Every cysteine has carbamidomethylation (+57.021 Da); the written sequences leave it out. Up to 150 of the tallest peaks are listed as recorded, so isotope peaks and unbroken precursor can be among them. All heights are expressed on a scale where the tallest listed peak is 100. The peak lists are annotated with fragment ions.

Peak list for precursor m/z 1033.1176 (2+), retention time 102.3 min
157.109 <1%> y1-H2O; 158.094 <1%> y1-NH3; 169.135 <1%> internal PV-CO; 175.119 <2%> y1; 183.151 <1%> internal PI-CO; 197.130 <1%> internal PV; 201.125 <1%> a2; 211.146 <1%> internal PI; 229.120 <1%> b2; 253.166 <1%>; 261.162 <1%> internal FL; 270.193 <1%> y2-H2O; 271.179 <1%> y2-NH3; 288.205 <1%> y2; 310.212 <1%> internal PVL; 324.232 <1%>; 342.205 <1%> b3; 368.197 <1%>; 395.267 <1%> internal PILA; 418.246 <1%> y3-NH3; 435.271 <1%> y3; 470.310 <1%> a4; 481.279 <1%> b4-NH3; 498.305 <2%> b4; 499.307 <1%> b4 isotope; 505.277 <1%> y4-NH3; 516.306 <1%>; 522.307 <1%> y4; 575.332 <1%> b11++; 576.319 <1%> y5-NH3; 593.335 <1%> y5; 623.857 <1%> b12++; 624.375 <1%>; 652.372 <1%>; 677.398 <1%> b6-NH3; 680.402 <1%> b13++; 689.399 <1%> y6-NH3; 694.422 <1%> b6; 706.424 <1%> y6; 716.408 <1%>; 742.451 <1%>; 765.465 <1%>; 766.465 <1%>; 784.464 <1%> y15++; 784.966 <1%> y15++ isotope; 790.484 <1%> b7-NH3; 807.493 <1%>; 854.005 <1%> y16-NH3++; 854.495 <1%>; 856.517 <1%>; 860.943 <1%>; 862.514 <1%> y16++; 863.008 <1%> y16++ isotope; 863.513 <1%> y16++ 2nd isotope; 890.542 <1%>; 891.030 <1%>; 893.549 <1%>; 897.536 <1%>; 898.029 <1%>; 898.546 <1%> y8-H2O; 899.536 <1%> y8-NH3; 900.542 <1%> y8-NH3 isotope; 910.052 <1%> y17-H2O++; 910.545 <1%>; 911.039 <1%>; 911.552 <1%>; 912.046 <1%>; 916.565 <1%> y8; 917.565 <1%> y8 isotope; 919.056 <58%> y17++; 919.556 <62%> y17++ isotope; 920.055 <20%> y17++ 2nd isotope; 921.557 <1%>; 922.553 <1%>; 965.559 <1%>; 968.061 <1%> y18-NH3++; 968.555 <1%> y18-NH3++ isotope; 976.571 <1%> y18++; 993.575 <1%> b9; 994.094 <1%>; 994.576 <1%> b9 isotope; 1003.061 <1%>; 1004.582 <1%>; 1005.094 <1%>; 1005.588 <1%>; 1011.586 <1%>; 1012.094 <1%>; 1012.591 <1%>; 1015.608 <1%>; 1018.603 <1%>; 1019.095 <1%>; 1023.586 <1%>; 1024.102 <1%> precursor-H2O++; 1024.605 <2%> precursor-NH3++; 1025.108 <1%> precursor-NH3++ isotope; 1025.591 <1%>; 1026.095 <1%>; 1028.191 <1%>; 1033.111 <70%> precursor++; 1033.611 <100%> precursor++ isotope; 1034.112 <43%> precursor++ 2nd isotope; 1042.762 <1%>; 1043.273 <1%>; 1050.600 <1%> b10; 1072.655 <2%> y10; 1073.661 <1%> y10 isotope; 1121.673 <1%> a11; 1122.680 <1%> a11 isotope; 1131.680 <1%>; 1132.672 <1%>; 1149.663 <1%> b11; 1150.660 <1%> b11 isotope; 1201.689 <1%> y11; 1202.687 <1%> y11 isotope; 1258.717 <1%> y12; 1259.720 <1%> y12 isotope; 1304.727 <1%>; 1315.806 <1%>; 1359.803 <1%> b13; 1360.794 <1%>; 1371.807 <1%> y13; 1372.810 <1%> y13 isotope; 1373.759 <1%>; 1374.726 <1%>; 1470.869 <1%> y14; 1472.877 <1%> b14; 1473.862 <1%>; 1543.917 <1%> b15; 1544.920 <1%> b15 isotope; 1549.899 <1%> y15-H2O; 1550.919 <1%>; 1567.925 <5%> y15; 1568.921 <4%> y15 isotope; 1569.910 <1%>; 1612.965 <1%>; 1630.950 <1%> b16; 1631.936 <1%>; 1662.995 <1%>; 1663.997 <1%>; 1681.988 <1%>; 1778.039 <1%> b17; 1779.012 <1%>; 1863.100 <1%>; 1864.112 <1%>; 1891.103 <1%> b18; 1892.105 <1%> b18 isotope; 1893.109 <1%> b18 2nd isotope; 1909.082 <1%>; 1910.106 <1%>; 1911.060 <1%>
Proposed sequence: IDLRPVLGEGVPILASFLR
Confidence: 90%
Competing matches: none found
Mods: none
Chemical formula: C96H161N25O25
Bond coverage: 18 of 18
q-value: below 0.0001
Species: Homo sapiens
Order not fixed by the main ion series: none

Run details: The sample material stems from Homo sapiens. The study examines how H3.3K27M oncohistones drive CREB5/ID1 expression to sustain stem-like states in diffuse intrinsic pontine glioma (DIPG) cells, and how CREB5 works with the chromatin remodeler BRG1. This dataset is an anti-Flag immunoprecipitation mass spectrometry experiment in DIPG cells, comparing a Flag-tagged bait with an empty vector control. Recorded for this sample: material: cells; extract: anti-Flag immunoprecipitation. Proteolysis: trypsin. Acquisition: HCD on Q Exactive HF.